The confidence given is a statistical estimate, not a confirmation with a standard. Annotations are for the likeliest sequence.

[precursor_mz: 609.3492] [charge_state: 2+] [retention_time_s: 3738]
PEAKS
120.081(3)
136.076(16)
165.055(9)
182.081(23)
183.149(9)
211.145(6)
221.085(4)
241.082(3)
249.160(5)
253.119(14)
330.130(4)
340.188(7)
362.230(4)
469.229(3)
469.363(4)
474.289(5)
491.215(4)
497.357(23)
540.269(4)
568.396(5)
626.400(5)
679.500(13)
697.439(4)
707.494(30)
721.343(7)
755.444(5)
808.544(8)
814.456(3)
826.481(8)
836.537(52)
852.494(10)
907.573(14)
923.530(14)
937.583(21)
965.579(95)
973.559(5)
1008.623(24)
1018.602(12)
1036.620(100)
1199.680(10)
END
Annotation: 136.076 (imm. Y), 182.081 (y1), 183.149 (int(LP-CO)), 211.145 (int(LP)), 253.119 (y2), 330.130 (int(EEA)), 340.188 (int(PLE)), 469.229 (int(PLEE)), 469.363 (a4), 474.289 (b8-H2O^2), 497.357 (b4), 540.269 (int(PLEEA)), 679.500 (a6), 707.494 (b6), 721.343 (y6), 808.544 (a7), 836.537 (b7), 937.583 (a8), 965.579 (b8), 1008.623 (a9), 1018.602 (b9-H2O), 1036.620 (b9)
Peptide: RKVLPLEEAY [0.99]
Modifications: none
Molecular formula: C56H92N14O16
Mass error: +1.9 ppm
Bond coverage: 5 of 9
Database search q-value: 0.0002
From protein: EH domain-containing protein 4 (EHD4, Q9H223)
Species: Homo sapiens

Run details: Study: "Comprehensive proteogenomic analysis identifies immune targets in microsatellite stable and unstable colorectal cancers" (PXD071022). Sampled organism(s): Homo sapiens. Conditions of this sample: material: primary tumor tissue (colon); clinical group: colorectal adenocarcinoma; extract: HLA class I peptides (W6/32 immunoprecipitation). Enzyme: none (no digestion step). Note that the instrument was Orbitrap Ascend.